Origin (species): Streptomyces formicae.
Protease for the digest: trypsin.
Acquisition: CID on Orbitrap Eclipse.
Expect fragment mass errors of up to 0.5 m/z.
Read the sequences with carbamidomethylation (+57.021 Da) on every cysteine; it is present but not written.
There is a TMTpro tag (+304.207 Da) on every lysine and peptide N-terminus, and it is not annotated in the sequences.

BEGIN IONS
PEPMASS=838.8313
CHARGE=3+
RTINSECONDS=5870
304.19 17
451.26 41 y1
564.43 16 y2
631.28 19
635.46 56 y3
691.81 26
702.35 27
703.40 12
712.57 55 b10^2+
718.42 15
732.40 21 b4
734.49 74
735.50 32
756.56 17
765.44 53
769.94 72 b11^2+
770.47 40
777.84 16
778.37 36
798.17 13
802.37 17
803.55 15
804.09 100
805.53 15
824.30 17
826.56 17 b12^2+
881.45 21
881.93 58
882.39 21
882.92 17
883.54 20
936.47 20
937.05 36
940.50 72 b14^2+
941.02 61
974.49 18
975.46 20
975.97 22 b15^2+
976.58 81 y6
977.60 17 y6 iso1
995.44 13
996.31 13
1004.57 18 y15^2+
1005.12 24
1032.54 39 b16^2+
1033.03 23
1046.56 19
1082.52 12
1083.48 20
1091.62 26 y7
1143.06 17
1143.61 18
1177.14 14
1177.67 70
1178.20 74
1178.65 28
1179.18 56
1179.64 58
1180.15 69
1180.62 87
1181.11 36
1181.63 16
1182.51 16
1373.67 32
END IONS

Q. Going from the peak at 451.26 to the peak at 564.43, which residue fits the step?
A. The separation is 113.17, consistent with leucine or isoleucine (L/I) at residue mass 113.08.

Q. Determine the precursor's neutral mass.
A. It is 2513.472 Da, since (m/z − 1.00728) × 3 gives that value.

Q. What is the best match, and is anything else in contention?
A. {"TTPQPPIRLDDLIDAIK": 0.99}

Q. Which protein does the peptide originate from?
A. ATP-dependent Clp protease ATP-binding subunit ClpA (KY5_6969c, A0A291QKD4), residues 7 to 23.

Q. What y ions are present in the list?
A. y1, y2, y3, y6, y7 and y15.

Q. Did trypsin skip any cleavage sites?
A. The peptide has 1, after R8.

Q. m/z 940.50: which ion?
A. At m/z 940.50 the ion is b14^2+, which denotes the first 14 residues (TTPQPPIRLDDLID), charge 2+.